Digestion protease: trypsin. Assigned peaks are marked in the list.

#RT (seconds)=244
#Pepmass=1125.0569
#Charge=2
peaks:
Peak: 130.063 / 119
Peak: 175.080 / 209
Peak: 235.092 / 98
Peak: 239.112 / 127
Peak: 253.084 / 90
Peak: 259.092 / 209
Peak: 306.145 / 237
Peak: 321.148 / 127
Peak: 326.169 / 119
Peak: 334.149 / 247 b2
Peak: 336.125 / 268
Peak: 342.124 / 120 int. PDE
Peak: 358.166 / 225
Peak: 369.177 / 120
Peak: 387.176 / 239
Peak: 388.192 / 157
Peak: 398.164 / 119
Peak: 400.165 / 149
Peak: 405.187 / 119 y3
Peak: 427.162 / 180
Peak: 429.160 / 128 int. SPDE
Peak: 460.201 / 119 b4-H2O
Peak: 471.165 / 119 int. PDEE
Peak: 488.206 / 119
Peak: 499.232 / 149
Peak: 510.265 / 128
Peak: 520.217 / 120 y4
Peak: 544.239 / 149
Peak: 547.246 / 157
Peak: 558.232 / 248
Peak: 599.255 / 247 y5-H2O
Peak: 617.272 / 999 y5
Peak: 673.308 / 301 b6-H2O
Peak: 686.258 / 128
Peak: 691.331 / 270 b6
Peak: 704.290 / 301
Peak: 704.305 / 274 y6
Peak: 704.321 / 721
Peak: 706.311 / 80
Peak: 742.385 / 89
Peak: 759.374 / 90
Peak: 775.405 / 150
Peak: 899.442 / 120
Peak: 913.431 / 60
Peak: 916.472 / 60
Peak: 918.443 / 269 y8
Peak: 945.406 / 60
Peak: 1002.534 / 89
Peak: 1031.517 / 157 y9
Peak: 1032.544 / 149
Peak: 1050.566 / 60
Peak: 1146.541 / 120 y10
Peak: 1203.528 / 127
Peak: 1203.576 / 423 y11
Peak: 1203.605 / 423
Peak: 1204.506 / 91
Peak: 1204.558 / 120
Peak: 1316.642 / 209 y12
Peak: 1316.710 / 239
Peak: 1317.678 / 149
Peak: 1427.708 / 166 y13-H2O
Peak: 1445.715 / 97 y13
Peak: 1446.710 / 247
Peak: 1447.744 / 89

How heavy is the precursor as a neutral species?
(m/z − 1.00728) × 2 = 2248.099 Da.

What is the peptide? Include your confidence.
FWGSNVIEIGDLTISPDEEK
Estimated probability: 99%
Other possibilities: none in contention

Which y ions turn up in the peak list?
y3, y4, y5, y6, y8, y9, y10, y11, y12 and y13.

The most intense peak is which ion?
m/z 617.272 is y5: the last 5 residues (PDEEK), charge 1+.

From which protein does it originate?
Chemotaxis protein CheY (AA973_01960, A0A1A9HAR0, Helicobacter pylori), residues 115 to 134 (shared; other genes: 7).

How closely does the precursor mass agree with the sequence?
The deviation from the calculated m/z of 1125.0522 is +4.1 ppm.